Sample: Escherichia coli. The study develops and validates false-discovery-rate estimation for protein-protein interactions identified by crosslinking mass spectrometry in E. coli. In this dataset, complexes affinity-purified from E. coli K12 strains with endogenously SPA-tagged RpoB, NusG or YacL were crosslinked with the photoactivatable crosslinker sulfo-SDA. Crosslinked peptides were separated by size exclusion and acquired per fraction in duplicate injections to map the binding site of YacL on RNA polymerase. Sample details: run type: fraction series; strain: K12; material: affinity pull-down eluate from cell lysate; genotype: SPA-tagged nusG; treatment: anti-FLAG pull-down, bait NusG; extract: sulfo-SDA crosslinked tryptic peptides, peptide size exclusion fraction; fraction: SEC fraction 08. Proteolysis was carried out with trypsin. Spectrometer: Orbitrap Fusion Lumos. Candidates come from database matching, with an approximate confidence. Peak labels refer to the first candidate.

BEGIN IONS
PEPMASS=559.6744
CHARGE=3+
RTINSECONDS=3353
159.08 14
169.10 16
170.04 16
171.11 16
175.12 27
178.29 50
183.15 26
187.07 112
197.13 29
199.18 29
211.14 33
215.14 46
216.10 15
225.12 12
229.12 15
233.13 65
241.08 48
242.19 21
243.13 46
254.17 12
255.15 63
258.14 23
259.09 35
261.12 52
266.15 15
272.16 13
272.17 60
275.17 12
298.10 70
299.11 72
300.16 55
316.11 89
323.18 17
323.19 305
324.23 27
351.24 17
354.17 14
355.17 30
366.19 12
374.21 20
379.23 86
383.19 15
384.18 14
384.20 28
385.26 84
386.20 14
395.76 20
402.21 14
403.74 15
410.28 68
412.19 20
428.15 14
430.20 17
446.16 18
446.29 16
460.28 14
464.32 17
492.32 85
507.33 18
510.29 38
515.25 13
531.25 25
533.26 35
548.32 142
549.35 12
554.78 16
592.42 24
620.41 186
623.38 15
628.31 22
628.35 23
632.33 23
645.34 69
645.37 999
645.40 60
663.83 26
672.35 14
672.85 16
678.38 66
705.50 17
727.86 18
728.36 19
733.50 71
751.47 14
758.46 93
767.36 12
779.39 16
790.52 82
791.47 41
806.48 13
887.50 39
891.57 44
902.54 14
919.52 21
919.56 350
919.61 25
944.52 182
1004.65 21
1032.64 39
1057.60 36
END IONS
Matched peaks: {"175.12": "y1", "272.17": "y2", "385.26": "y3", "548.32": "y4", "645.37": "y5", "323.19": "y5^2", "758.46": "y6", "887.50": "y7", "944.52": "y8", "1057.60": "y9", "242.19": "b2", "410.28": "b4", "507.33": "b5", "254.17": "b5^2", "620.41": "b6", "733.50": "b7", "790.52": "b8", "395.76": "b8^2", "919.56": "b9", "460.28": "b9^2", "1032.64": "b10", "255.15": "y2-NH3", "266.15": "y4-NH3^2", "628.35": "y5-NH3", "197.13": "b4-NH3^2", "902.54": "b9-NH3", "592.42": "a6", "705.50": "a7", "891.57": "a9", "1004.65": "a10", "159.08": "GE-CO internal", "169.10": "PA internal", "171.11": "IG internal", "183.15": "LP-CO internal", "187.07": "GE internal", "211.14": "LP internal", "215.14": "EL-CO internal", "225.12": "EL-H2O internal", "233.13": "PY-CO internal", "243.13": "EL internal", "261.12": "PY internal", "300.16": "IGE internal", "324.23": "PLI internal", "374.21": "LPY internal", "379.23": "LPAP internal", "492.32": "PAPLI internal", "510.29": "PLIGE internal", "623.38": "PLIGEL internal"}
Best candidate: KLPAPLIGELPYLPR
Match confidence: confident
Chemical formula: C81H133N19O19 | Monoisotopic mass: 1676.0025 Da | Error: -0.7 ppm | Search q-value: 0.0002 | Taxon: Escherichia coli | Measured neutral mass: 1676.001 Da | Order not shown by the fragments: K1-L2, P3-A4